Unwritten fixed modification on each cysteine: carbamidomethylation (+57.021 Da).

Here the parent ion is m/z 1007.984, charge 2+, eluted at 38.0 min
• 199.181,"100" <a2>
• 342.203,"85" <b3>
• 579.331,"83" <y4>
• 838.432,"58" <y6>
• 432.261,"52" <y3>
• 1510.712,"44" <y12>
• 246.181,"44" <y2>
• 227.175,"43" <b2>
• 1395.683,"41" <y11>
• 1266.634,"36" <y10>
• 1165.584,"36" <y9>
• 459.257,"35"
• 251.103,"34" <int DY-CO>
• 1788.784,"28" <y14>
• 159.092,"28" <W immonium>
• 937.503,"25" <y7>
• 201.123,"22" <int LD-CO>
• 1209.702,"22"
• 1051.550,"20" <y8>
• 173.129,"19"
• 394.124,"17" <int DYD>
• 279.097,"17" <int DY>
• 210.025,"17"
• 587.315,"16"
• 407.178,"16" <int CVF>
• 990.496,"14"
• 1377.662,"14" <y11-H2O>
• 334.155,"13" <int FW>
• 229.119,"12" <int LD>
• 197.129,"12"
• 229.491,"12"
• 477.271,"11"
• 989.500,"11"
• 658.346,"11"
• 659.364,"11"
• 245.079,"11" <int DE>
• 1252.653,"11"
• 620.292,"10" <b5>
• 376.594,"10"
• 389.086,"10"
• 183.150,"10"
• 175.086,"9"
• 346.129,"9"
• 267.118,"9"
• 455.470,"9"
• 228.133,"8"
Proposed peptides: {"LLDYDETNNVCVFWVK": "high"}
Mods: only the fixed ones | Elemental formula: C92H135N21O28S | Calculated mass: 2013.9506 Da | Explained intensity: 76% | Bond coverage: 12 of 15 | Observed mass: 2013.953 Da

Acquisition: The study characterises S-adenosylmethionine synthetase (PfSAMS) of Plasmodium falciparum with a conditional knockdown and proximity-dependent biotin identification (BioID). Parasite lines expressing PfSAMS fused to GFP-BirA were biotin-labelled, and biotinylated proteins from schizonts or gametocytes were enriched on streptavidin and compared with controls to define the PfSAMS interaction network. Conditions of this sample: organism: Plasmodium falciparum; strain: NF54; extract: streptavidin pull-down of biotinylated proteins; method: nanoLC-MS/MS Orbitrap Exploris 480 DDA positive mode. Digestion: trypsin. Fragmentation: HCD.